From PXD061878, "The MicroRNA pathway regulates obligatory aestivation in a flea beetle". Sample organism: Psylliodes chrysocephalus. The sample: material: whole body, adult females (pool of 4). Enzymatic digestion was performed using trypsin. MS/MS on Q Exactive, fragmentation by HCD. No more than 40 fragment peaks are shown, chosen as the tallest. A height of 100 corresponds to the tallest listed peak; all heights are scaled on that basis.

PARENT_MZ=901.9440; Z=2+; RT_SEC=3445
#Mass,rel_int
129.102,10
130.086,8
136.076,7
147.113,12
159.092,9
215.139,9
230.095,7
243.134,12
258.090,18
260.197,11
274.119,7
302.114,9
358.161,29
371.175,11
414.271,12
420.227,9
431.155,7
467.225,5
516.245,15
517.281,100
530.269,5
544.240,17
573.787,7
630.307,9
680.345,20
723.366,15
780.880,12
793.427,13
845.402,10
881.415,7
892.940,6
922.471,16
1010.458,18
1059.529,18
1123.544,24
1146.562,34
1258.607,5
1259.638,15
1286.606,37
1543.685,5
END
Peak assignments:
mz,ion
147.113,y1
260.197,y2
420.227,y3
517.281,y4
680.345,y5
793.427,y6
922.471,y7
1059.529,y8
530.269,y8++
1146.562,y9
573.787,y9++
1259.638,y10
723.366,y11++
780.880,y12++
845.402,y13++
243.134,b2
358.161,b3
544.240,b4
881.415,b7
1010.458,b8
1123.544,b9
1286.606,b10
1543.685,b12
129.102,y1-H2O
130.086,y1-NH3
215.139,a2
516.245,a4
1258.607,a10
892.940,precursor-H2O++
230.095,PC[Carbamidomethyl]-CO internal
258.090,PC[Carbamidomethyl] internal
274.119,DW-CO internal
302.114,DW internal
371.175,PC[Carbamidomethyl]I internal
431.155,EDW internal
467.225,LSHE internal
136.076,imm Y
159.092,imm W
Best hit: IEDWLSHELYPC[Carbamidomethyl]IK, 0.99
PTMs: carbamidomethylation on C12 | Formula: C83H123N19O24S | Theoretical neutral mass: 1801.8709 Da | Bond coverage: 13 of 13 | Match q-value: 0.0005 | Protein's organism: Psylliodes chrysocephalus